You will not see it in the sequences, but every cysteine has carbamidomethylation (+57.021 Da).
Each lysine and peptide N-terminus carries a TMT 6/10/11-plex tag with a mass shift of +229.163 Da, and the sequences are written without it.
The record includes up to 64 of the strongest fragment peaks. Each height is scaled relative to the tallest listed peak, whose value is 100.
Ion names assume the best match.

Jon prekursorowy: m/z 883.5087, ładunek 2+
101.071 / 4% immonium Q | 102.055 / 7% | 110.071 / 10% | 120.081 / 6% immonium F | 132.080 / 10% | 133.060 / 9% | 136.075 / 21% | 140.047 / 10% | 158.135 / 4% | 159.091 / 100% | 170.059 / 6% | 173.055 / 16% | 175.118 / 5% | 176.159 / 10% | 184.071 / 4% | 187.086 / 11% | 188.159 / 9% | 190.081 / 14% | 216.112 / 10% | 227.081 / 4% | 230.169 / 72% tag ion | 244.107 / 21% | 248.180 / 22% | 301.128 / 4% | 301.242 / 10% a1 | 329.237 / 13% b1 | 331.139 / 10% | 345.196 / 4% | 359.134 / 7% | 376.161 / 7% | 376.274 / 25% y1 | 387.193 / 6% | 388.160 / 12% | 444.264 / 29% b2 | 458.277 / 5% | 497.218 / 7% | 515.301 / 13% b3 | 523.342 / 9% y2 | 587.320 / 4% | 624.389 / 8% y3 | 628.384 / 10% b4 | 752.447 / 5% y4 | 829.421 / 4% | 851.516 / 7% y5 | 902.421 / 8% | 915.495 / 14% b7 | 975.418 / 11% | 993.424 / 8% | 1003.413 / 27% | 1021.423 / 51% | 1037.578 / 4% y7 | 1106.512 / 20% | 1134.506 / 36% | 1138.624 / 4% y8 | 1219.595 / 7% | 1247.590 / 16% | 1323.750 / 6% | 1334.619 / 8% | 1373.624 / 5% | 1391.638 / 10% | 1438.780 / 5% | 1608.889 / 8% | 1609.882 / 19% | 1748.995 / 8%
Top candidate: VDALTADVQTFK
Chance of being right: 0.99
Mods: only the fixed ones; Chemical formula: C74[13C]8H134N16[15N]2O24; Theoretical neutral mass: 1765.0027 Da; Precursor mass error: +0.1 ppm; Share of listed intensity explained: 27%; Source protein: protein-tyrosine-phosphatase (NEMVEDRAFT_v1g88020, A7RNP0); Position in protein: 1024-1035; Species: Nematostella vectensis; Order not shown by the fragments: A6-D7

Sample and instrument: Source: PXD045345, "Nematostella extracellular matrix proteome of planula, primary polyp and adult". Organism(s): Nematostella vectensis. Recorded for this sample: material: decellularized mesoglea (extracellular matrix). Proteins were subjected to digestion with trypsin. Note that the instrument was Q Exactive.